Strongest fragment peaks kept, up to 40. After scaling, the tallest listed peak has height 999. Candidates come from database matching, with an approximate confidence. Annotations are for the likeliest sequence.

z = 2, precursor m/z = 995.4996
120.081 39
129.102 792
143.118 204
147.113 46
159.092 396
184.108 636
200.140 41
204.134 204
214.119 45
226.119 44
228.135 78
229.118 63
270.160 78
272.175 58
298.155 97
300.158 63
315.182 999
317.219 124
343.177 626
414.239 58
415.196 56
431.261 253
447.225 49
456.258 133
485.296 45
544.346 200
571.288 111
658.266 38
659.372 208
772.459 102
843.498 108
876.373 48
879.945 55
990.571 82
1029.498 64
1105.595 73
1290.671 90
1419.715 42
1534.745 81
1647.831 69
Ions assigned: y1 at 147.11, y2 at 204.13, y3 at 317.22, y4 at 431.26, y5 at 544.35, y6 at 659.37, y7 at 772.46, y8 at 843.50, y9 at 990.57, y10 at 1105.60, y12 at 1290.67, y13 at 1419.72, y14 at 1534.75, y15 at 1647.83, b2 at 343.18, b3 at 456.26, b4 at 571.29, y4-17 at 414.24, a1 at 129.10, a2 at 315.18, IN-28 internal at 200.14, IN internal at 228.14, LD internal at 229.12, ALD internal at 300.16, WLD internal at 415.20, DFAL internal at 447.23, imm. F at 120.08, imm. W at 159.09
Best match: [Carbamidomethyl]-VWLDEGQDFALDINLGK
How sure: 70%
Precursor neutral mass: 1988.985 Da

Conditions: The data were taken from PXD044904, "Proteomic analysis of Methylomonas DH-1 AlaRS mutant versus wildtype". The sample derives from Methylomonas sp. Enzyme: trypsin. Peptides were fragmented with HCD and the spectra were recorded on Q Exactive Plus.